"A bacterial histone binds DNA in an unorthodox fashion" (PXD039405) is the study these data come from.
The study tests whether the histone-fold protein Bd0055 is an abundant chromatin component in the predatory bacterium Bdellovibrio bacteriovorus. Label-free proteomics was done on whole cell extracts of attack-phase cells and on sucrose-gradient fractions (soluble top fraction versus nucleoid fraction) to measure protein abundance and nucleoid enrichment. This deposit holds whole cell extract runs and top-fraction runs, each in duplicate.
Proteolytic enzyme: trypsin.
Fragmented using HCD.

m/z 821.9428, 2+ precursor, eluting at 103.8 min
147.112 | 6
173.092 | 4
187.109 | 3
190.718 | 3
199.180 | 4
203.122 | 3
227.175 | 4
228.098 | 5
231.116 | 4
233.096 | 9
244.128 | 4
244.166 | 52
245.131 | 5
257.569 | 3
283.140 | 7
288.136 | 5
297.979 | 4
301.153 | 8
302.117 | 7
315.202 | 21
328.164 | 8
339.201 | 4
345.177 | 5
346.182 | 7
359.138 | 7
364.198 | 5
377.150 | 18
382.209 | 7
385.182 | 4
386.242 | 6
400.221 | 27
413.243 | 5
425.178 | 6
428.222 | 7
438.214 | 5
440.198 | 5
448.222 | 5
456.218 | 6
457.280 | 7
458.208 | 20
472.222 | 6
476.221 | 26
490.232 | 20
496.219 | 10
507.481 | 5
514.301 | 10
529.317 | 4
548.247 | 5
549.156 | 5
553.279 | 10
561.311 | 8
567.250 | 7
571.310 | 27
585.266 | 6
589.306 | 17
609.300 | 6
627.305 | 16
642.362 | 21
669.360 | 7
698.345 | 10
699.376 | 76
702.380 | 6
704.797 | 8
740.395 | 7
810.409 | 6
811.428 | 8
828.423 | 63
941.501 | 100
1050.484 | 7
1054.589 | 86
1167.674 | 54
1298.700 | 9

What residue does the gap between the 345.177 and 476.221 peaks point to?
Gap of 131.044 observed, consistent with residue mass 131.040 for methionine (M).

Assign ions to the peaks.
147.112: y1 +K, 244.166: y2 +P, 315.202: y3 +A, 386.242: y4 +A, 457.280: y5 +A, 514.301: y6 +G, 571.310: y7 +G, 642.362: y8 +A, 699.376: y9 +G, 828.423: y10 +E, 941.501: y11 +L, 1054.589: y12 +I, 1167.674: y13 +I, 1298.700: y14 +M, 244.128: b3 +VGS, 345.177: b4 +T, 476.221: b5 +M, 589.306: b6 +I, 702.380: b7 +I, 810.409: y10-H2O, 458.208: b5-H2O, 448.222: a5, 199.180: internal II-CO, 227.175: internal II, 233.096: internal TM, 245.131: internal MI, 346.182: internal TMI, 377.150: internal GSTM

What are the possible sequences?
VGSTMIILEGAGGAAAPK (99%)

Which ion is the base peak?
The signal at m/z 941.501 corresponds to y11, namely the last 11 residues (LEGAGGAAAPK), charge 1+.